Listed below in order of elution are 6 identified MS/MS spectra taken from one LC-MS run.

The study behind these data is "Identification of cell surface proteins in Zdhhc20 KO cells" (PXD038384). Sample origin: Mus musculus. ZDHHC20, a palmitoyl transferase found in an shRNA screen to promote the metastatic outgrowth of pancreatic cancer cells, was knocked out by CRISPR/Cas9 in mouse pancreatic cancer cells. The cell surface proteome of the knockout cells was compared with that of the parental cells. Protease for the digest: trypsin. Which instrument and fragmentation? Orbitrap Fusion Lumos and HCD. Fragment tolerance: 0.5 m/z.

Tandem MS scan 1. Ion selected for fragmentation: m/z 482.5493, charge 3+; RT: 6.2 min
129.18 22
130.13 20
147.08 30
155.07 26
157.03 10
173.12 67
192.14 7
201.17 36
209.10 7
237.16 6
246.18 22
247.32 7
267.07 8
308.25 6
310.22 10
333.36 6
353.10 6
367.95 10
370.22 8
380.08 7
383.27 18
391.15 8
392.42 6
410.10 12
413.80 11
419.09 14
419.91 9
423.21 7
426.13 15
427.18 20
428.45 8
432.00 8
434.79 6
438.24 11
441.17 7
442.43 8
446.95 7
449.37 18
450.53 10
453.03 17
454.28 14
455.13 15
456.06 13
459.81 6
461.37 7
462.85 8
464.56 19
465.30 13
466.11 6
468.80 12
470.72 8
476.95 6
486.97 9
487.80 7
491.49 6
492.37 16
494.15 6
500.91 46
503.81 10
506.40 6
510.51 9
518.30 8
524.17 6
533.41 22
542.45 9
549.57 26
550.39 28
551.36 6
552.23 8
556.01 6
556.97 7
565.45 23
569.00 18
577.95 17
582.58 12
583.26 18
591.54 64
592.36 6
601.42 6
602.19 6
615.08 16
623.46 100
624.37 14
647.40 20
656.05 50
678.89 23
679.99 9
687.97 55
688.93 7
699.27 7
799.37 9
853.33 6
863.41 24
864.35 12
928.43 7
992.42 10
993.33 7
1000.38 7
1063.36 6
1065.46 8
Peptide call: AEM[Oxidation]DREDAEHVK
Certainty: 99%
Fragment matches:
- 129.18: y_1-H2O+
- 147.08: y_1+
- 173.12: a_2+
- 201.17: b_2+
- 246.18: y_2+
- 310.22: b_5++
- 383.27: y_3+
- 492.37: y_8++
- 583.26: y_5+
- 602.19: b_5-NH3+
- 623.46: y_10++
- 687.97: y_11++
- 863.41: b_7+
- 864.35: b_7+ M+1
- 1063.36: b_9+

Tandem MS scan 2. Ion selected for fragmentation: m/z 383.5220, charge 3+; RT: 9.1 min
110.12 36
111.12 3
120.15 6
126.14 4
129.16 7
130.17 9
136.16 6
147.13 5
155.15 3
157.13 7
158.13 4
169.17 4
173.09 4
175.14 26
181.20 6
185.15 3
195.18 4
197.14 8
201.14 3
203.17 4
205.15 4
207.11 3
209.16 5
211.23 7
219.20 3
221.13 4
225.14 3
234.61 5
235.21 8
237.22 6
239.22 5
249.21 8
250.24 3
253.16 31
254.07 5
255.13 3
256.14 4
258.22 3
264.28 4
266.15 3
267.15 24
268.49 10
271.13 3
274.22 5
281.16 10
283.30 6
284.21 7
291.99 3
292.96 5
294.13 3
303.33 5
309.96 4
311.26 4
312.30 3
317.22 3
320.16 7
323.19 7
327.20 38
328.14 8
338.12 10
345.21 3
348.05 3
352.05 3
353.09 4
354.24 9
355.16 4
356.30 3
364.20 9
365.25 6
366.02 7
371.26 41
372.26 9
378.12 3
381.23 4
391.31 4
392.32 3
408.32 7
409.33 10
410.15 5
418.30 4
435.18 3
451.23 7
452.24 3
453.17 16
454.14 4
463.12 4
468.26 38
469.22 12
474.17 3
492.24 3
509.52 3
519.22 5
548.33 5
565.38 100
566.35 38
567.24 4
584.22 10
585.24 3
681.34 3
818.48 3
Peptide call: MAEHDPPPVR
Certainty: 99%
Fragment matches:
- 110.12: imm(H)
- 175.14: y_1+
- 203.17: b_2+
- 274.22: y_2+
- 354.24: y_3-NH3+
- 371.26: y_3+
- 372.26: y_3+ M+1
- 409.33: y_7++
- 468.26: y_4+
- 565.38: y_5+
- 566.35: y_5+ M+1
- 584.22: b_5+
- 585.24: b_5+ M+1
- 681.34: b_6+

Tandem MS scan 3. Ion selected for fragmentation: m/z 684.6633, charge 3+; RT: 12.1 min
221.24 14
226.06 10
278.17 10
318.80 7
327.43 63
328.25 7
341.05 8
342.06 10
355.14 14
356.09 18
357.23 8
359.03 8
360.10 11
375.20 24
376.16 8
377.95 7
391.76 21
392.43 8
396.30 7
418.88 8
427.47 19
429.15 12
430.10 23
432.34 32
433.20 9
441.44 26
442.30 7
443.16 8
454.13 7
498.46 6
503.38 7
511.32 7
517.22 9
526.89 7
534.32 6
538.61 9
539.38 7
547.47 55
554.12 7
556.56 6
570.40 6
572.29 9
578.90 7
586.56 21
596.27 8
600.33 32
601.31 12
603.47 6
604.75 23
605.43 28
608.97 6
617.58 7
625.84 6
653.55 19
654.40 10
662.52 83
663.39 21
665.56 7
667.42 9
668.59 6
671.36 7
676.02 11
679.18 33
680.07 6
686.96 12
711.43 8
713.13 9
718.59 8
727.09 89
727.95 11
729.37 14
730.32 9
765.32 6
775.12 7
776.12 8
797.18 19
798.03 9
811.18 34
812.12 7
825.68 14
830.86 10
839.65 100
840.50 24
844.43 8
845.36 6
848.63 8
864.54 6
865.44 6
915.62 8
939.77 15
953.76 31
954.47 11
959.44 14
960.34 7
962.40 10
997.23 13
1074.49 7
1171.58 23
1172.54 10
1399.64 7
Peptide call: RKRPDEVPDDDEPAGPMK
Certainty: 99%
Fragment matches:
- 221.24: b_3++
- 278.17: y_2+
- 327.43: b_5++
- 375.20: y_3+
- 376.16: y_3+ M+1
- 391.76: b_6++
- 432.34: y_4+
- 433.20: y_4+ M+1
- 441.44: b_3+ or b_7++
- 503.38: y_5+
- 538.61: b_4+ or b_9-H2O++
- 547.47: b_9++
- 586.56: y_11++
- 600.33: y_6+
- 601.31: y_6+ M+1
- 604.75: b_10++
- 653.55: b_5+ or b_11-H2O++
- 662.52: b_11++
- 711.43: y_7-H2O+
- 727.09: b_12++
- 729.37: y_7+
- 811.18: b_14++
- 839.65: b_15++
- 844.43: y_8+
- 864.54: b_7-NH3+
- 953.76: b_17++
- 959.44: y_9+
- 960.34: y_9+ M+1
- 1074.49: y_10+
- 1171.58: y_11+
- 1172.54: y_11+ M+1
- 1399.64: y_13+

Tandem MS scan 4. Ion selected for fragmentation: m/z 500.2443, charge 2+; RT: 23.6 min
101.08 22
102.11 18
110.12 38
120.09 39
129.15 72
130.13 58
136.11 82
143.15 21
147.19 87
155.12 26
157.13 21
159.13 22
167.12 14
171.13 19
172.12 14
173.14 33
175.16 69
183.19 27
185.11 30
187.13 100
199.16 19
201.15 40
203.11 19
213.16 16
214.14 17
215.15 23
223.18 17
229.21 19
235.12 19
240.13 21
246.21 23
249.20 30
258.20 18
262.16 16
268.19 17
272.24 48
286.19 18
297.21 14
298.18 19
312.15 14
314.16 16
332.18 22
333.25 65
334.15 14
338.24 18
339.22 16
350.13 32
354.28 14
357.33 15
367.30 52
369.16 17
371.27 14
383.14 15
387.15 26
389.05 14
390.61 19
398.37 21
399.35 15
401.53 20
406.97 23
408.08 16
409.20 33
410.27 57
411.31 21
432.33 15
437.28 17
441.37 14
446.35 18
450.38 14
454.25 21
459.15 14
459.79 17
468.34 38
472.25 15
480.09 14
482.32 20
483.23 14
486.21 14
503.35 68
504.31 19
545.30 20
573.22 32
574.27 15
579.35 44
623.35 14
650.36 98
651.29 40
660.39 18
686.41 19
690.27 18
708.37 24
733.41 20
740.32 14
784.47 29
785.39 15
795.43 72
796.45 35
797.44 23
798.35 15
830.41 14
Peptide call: DSM[Oxidation]FGISVK
Certainty: 99%
Fragment matches:
- 120.09: imm(F)
- 129.15: y_1-H2O+
- 147.19: y_1+
- 175.16: a_2+
- 185.11: b_2-H2O+
- 203.11: b_2+
- 229.21: y_2-NH3+
- 246.21: y_2+
- 332.18: b_3-H2O+
- 333.25: y_3+
- 350.13: b_3+
- 446.35: y_4+
- 503.35: y_5+
- 504.31: y_5+ M+1
- 650.36: y_6+
- 651.29: y_6+ M+1
- 797.44: y_7+
- 798.35: y_7+ M+1

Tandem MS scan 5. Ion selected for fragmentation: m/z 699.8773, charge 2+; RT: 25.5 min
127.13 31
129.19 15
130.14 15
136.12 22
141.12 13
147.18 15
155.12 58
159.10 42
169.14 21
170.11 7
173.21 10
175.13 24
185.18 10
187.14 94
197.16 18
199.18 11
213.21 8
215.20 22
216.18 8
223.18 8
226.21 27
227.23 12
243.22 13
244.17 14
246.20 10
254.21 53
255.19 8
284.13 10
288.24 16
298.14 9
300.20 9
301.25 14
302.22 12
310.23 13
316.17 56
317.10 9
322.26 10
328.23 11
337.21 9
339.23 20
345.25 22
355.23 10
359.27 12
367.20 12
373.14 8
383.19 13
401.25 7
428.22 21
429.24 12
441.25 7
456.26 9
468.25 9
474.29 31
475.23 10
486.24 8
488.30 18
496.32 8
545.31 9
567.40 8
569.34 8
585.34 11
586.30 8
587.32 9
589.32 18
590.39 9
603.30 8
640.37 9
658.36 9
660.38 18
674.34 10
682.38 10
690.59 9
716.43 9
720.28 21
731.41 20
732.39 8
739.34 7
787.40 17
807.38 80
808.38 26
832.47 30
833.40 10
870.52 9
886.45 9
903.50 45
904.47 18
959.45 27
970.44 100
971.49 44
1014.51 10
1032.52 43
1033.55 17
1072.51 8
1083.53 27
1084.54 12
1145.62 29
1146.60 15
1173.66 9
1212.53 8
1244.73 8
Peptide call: GPVLEATAGDELVK
Certainty: 99%
Fragment matches:
- 127.13: a_2+
- 130.14: y_1-NH3+
- 147.18: y_1+
- 155.12: b_2+
- 226.21: a_3+
- 246.20: y_2+
- 254.21: b_3+
- 339.23: a_4+
- 359.27: y_3+
- 367.20: b_4+
- 468.25: a_5+
- 488.30: y_4+
- 496.32: b_5+
- 567.40: b_6+
- 585.34: y_5-H2O+
- 603.30: y_5+
- 660.38: y_6+
- 731.41: y_7+
- 732.39: y_7+ M+1
- 739.34: b_8+
- 832.47: y_8+
- 833.40: y_8+ M+1
- 886.45: y_9-NH3+
- 903.50: y_9+
- 904.47: y_9+ M+1
- 1014.51: y_10-H2O+
- 1032.52: y_10+
- 1033.55: y_10+ M+1
- 1145.62: y_11+
- 1146.60: y_11+ M+1
- 1244.73: y_12+

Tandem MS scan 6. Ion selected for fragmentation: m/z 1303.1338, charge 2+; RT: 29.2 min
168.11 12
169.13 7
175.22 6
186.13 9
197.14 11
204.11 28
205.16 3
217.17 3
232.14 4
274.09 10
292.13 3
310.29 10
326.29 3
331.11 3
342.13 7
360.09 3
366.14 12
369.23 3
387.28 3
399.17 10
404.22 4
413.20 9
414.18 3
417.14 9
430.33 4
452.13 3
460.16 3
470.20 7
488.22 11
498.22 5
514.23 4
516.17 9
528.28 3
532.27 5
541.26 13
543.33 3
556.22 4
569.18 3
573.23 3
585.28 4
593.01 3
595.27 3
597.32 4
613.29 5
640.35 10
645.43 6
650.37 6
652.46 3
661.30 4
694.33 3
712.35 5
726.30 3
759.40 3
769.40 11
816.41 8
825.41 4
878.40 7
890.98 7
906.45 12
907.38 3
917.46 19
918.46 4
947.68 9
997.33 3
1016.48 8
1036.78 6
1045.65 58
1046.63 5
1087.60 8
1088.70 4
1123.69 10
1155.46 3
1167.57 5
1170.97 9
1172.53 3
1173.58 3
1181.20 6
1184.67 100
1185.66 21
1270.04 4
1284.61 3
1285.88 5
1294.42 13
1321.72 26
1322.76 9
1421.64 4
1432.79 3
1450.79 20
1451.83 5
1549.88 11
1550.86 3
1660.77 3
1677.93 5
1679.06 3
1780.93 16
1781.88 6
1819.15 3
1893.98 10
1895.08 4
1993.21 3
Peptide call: EDDGVPVICQVEHPAVTGNLQTQR
Certainty: 99%
Fragment matches:
- 175.22: y_1+
- 217.17: a_2+
- 342.13: b_3-H2O+
- 360.09: b_3+
- 387.28: y_3-NH3+
- 399.17: b_4-H2O+
- 404.22: y_3+
- 417.14: b_4+
- 488.22: a_5+
- 498.22: b_5-H2O+
- 514.23: y_4-H2O+
- 516.17: b_5+
- 532.27: y_4+
- 585.28: a_6+
- 595.27: b_6-H2O+
- 613.29: b_6+
- 645.43: y_5+
- 694.33: b_7-H2O+
- 712.35: b_7+
- 759.40: y_6+
- 816.41: y_7+
- 825.41: b_8+
- 890.98: y_16++
- 917.46: y_8+
- 918.46: y_8+ M+1
- 947.68: y_17++
- 1016.48: y_9+
- 1045.65: y_19++
- 1087.60: y_10+
- 1088.70: y_10+ M+1
- 1123.69: y_21++
- 1155.46: b_11+
- 1167.57: y_11-NH3+
- 1181.20: y_22++
- 1184.67: y_11+
- 1185.66: y_11+ M+1
- 1284.61: b_12+
- 1294.42: prec-H2O++
- 1321.72: y_12+
- 1322.76: y_12+ M+1
- 1421.64: b_13+
- 1432.79: y_13-H2O+
- 1450.79: y_13+
- 1451.83: y_13+ M+1
- 1549.88: y_14+
- 1550.86: y_14+ M+1
- 1677.93: y_15+
- 1679.06: y_15+ M+1
- 1780.93: y_16+
- 1781.88: y_16+ M+1
- 1893.98: y_17+
- 1895.08: y_17+ M+1